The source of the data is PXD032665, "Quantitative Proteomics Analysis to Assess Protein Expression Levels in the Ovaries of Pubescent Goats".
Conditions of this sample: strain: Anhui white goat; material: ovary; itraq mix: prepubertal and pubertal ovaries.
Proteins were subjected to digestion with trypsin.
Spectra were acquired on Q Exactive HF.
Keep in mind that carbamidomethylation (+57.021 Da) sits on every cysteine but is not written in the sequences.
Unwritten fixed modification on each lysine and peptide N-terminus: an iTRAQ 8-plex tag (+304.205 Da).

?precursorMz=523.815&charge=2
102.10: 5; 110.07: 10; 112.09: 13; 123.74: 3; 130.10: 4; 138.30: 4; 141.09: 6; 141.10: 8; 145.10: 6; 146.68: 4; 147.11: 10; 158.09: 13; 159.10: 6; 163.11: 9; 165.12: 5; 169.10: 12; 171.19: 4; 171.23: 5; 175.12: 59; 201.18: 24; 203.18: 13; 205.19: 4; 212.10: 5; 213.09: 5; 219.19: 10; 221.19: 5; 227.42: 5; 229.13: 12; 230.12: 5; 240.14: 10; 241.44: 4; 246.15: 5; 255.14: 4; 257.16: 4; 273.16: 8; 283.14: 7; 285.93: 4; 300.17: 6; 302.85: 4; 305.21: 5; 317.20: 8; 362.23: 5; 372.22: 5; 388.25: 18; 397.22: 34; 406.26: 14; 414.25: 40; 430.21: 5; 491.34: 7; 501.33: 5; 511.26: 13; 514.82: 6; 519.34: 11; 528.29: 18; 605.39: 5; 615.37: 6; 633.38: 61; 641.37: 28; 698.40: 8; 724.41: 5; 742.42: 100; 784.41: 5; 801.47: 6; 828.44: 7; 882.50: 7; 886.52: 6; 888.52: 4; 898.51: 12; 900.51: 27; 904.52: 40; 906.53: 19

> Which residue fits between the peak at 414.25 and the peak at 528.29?
Spacing 114.04 -> asparagine (N), residue mass 114.04.

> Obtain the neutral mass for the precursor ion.
Computed: 1045.615 Da. Method: (m/z − 1.00728) × 2.

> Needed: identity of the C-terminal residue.
That is arginine (R).

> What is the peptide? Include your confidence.
* TLNPAAR: 0.99

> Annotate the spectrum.
112.09 R-NH3 immonium, 141.10 int PA-CO, 158.09 y1-NH3, 169.10 int PA, 175.12 y1, 212.10 int NP, 229.13 y2-NH3, 240.14 int PAA, 246.15 y2, 300.17 y3-NH3, 317.20 y3, 397.22 y4-NH3, 406.26 b1, 414.25 y4, 491.34 a2, 501.33 b2-H2O, 511.26 y5-NH3, 514.82 precursor-H2O++, 519.34 b2, 528.29 y5, 605.39 a3, 615.37 b3-H2O, 633.38 b3, 641.37 y6, 801.47 b5

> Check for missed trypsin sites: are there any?
It has none.

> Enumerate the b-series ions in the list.
b1, b2, b3 and b5.

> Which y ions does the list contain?
y1, y2, y3, y4, y5 and y6.